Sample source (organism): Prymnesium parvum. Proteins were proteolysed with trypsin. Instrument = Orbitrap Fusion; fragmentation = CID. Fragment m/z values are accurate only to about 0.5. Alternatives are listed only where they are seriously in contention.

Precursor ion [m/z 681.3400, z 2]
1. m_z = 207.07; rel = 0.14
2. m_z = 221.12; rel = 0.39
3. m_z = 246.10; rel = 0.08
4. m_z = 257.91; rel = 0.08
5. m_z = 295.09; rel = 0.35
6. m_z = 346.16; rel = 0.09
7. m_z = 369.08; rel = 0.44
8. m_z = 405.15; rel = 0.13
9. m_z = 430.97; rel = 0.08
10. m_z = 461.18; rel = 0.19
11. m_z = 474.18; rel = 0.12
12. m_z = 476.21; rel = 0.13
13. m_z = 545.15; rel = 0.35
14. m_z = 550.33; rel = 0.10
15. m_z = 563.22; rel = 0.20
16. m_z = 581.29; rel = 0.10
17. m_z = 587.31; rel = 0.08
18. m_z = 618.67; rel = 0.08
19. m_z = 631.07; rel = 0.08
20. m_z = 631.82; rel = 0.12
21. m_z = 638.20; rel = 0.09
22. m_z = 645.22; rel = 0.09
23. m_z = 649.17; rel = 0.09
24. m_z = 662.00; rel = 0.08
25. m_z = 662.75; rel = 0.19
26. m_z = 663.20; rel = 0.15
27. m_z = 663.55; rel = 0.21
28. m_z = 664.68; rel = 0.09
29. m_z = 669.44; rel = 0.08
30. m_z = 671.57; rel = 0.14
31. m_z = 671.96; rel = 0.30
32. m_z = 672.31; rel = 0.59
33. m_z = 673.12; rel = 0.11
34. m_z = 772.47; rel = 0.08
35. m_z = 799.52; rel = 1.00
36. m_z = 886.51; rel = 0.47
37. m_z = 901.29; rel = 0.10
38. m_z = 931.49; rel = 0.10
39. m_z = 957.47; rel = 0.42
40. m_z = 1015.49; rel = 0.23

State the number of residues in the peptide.
14 residues long.

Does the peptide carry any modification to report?
Modifications to report: none.

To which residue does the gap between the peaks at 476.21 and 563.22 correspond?
It works out to 87.01, which fits serine (S) (residue mass 87.03).

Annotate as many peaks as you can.
246.10 y2, 405.15 b4, 461.18 y4, 476.21 b5, 545.15 b6-H2O, 563.22 b6, 581.29 y12++, 672.31 prec-H2O++, 799.52 y8, 886.51 y9, 901.29 b10, 957.47 y10

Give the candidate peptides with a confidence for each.
* AEGFASPAAVQSAR (prob. 0.99)